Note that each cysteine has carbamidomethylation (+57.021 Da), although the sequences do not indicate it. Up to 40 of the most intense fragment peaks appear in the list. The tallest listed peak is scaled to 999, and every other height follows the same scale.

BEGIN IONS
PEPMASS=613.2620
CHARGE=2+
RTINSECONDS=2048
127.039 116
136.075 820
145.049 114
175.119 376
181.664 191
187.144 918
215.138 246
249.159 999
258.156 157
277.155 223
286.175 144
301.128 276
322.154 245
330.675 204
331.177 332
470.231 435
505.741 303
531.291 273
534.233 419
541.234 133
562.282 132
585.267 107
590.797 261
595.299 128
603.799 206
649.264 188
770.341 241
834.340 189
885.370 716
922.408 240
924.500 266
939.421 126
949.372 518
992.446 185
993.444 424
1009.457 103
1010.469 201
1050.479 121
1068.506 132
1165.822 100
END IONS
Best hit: YLDGQDPDM[+15.9949]R [99%]
Formula: C50H76N14O20S; Calculated monoisotopic mass: 1224.5081 Da; Cleavages seen: 6 of 9; Organism: Mycobacterium tuberculosis; Neutral mass: 1224.509 Da
Labelled peaks: Imm-Y = 136.075, y1 = 175.119, a2 = 249.159, y2-CH4SO = 258.156, b2 = 277.155, y2 = 322.154, y4 = 534.233, y5 = 649.264, y7-CH4SO = 770.341, y7 = 834.340, y8-CH4SO = 885.370, y8 = 949.372

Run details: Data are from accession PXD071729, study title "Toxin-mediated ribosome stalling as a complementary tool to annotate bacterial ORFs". Taxonomy: Mycobacterium tuberculosis H37Rv. The proteins had been digested by trypsin. Spectra were acquired on Orbitrap Eclipse.